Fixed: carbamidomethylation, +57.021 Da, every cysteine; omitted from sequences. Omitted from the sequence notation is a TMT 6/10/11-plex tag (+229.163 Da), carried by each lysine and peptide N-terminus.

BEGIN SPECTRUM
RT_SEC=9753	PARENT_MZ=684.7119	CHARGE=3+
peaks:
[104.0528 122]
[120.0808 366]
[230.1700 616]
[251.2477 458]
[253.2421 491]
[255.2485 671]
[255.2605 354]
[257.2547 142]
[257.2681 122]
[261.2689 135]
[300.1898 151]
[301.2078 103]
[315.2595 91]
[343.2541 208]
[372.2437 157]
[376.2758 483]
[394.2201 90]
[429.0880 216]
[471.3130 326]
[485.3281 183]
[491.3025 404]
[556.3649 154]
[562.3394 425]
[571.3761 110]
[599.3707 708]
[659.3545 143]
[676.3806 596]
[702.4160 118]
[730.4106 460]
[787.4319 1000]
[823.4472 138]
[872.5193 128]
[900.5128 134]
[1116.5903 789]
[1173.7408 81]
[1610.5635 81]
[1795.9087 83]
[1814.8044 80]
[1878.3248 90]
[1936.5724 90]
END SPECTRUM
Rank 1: LQQMGLTDLFNADK
Confidence in the match: 99%
Could also be: none close
Mods: only the fixed ones | Molecular formula: C85[13C]8H152N20[15N]2O27S | Share of listed intensity explained: 65% | Cleavages seen: 12 of 13 | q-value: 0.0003 | From protein: Antithrombin-III (A0A3Q2DH05) | Taxon: Cyprinodon variegatus | Stretches of unproven order: T7-D8
Peaks accounted for:
m/z 104.0528: immonium M
m/z 120.0808: immonium F
m/z 230.1700: whole tag
m/z 315.2595: a1
m/z 343.2541: b1
m/z 376.2758: y1
m/z 471.3130: b2
m/z 491.3025: y2
m/z 562.3394: y3
m/z 571.3761: a3
m/z 599.3707: b3
m/z 659.3545: y4-17
m/z 676.3806: y4
m/z 702.4160: a4
m/z 730.4106: b4
m/z 787.4319: b5
m/z 823.4472: y5
m/z 872.5193: a6
m/z 900.5128: b6
m/z 1116.5903: b8

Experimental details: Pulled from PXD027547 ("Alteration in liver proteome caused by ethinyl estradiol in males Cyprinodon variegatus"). The sample under study is from Cyprinodon variegatus. Experimental condition: run type: fraction series; material: liver; sex: male; TMT mix: 5 ethinyl estradiol 100 ng/L pools and 5 solvent control (DMSO) pools; time: 7 days exposure. Enzyme used for proteolysis: trypsin. The instrument in this experiment was LTQ Orbitrap Elite.